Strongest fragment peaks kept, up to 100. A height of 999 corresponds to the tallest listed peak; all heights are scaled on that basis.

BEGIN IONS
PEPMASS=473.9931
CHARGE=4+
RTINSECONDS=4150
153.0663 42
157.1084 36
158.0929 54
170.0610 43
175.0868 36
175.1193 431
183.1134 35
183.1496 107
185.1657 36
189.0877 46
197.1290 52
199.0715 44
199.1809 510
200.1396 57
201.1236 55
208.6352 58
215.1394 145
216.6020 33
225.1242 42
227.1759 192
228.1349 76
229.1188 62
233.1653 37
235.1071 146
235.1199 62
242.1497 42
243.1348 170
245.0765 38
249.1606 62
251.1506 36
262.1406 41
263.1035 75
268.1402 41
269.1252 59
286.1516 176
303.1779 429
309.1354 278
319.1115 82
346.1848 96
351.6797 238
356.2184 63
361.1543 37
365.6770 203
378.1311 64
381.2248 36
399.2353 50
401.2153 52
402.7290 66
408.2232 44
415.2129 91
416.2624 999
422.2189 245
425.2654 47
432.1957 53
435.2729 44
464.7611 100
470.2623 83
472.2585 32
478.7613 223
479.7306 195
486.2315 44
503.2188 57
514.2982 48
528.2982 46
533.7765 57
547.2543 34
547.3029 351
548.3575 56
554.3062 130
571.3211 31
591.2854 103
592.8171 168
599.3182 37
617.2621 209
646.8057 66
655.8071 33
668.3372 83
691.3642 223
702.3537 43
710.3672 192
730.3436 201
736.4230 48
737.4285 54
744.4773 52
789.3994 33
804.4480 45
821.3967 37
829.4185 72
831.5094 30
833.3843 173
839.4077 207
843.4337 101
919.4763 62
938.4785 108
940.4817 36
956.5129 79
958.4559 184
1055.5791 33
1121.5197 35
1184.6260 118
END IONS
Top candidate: LELNLEDFDIHELHR
Assignment confidence: almost certain
Elemental formula: C84H129N23O27 | Calculated monoisotopic mass: 1891.9428 Da | Error: +0.2 ppm | Intensity explained: 18% | Bond coverage: 12 of 14 | Protein: E3 ubiquitin-protein ligase MARCHF7 (MARCHF7, Q9H992) | Precursor neutral mass: 1891.943 Da
Fragment matches: 175.1193 -> y1 | 691.3642 -> y5 | 243.1348 -> b2 | 215.1394 -> a2 | 554.3062 -> y4 | 591.2854 -> y9^2 | 346.1848 -> y5^2 | 470.2623 -> b4 | 402.7290 -> y6^2 | 646.8057 -> y10-18^2 | 356.2184 -> b3 | 919.4763 -> y7 | 533.7765 -> y8^2 | 158.0929 -> y1-17 | 425.2654 -> y3 | 804.4480 -> y6 | 225.1242 -> b2-18 | 157.1084 -> y1-18 | 655.8071 -> y10^2

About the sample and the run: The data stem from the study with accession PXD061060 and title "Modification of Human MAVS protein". The sample was obtained from Homo sapiens. For digestion, trypsin was used. Recorded with HCD fragmentation (instrument: Orbitrap Exploris 480).